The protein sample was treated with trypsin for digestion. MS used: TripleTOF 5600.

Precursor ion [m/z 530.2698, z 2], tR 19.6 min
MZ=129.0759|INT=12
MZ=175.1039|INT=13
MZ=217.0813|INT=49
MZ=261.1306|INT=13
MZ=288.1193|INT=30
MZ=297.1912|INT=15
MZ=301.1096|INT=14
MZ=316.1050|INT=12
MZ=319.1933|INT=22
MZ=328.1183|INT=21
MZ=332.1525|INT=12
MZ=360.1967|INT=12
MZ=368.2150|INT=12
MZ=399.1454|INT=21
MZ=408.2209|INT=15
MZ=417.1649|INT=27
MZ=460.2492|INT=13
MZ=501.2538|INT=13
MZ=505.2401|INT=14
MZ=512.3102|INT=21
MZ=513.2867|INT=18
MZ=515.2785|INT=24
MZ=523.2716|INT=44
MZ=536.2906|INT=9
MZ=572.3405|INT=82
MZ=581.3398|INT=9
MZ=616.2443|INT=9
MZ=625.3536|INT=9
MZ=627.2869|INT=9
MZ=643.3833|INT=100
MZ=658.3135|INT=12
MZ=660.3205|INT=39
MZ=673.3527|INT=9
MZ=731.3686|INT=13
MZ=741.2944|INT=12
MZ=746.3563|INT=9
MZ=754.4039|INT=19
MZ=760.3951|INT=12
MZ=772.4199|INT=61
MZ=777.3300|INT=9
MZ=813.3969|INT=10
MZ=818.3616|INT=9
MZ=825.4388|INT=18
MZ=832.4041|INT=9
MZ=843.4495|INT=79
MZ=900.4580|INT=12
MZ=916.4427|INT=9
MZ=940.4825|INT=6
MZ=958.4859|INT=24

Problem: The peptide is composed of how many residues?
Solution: Number of residues: 11.

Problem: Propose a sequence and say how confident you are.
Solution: TDAEAGPVATK
Reliability: confident

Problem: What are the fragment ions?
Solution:
m/z 319.1933: y3
m/z 572.3405: y6
m/z 643.3833: y7
m/z 772.4199: y8
m/z 843.4495: y9
m/z 958.4859: y10
m/z 217.0813: b2
m/z 288.1193: b3
m/z 417.1649: b4
m/z 754.4039: y8-H2O
m/z 825.4388: y9-H2O
m/z 940.4825: y10-H2O
m/z 399.1454: b4-H2O